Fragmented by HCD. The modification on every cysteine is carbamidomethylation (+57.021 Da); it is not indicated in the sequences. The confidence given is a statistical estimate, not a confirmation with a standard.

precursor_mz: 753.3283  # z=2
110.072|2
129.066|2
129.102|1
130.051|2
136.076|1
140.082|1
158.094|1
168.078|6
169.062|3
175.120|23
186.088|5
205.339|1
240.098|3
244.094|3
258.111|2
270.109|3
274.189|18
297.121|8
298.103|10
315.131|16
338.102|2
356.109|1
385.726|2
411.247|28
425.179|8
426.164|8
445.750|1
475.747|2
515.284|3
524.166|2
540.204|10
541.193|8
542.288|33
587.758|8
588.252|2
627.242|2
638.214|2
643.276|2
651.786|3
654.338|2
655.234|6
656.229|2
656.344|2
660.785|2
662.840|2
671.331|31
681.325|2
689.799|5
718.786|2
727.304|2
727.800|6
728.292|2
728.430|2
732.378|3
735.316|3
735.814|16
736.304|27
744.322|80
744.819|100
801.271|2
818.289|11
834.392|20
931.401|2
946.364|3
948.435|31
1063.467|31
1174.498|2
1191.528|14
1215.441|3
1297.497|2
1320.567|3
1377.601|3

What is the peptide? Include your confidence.
* QGEQDNYEMHVR [99%]

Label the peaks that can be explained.
110.07 (imm. H) | 136.08 (imm. Y) | 158.09 (a2+) | 168.08 (b2-H2O+) | 169.06 (b2-NH3+) | 175.12 (y1+) | 186.09 (b2+) | 240.10 (int EQ-H2O) | 244.09 (int QD) | 258.11 (int EQ) | 274.19 (y2+) | 297.12 (b3-H2O+) | 298.10 (b3-NH3+) | 315.13 (b3+) | 411.25 (y3+) | 425.18 (b4-H2O+) | 426.16 (b4-NH3+) | 540.20 (b5-H2O+) | 541.19 (b5-NH3+) | 542.29 (y4+) | 587.76 (y9-NH3++) | 651.79 (y10-H2O++) | 655.23 (b6-NH3+) | 660.79 (y10++) | 671.33 (y5+) | 744.32 (prec-H2O++) | 744.82 (prec-NH3++) | 834.39 (y6+) | 946.36 (b8-H2O+) | 948.44 (y7+) | 1063.47 (y8+) | 1174.50 (y9-NH3+) | 1191.53 (y9+) | 1215.44 (b10-NH3+) | 1320.57 (y10+) | 1377.60 (y11+)

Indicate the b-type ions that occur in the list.
b2 and b3.

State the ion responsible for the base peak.
The annotation at m/z 744.819 is prec-NH3++, which stands for the whole peptide after loss of ammonia.

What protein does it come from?
Mediator of RNA polymerase II transcription subunit 22 (MED22, Q15528), residues 53 to 64.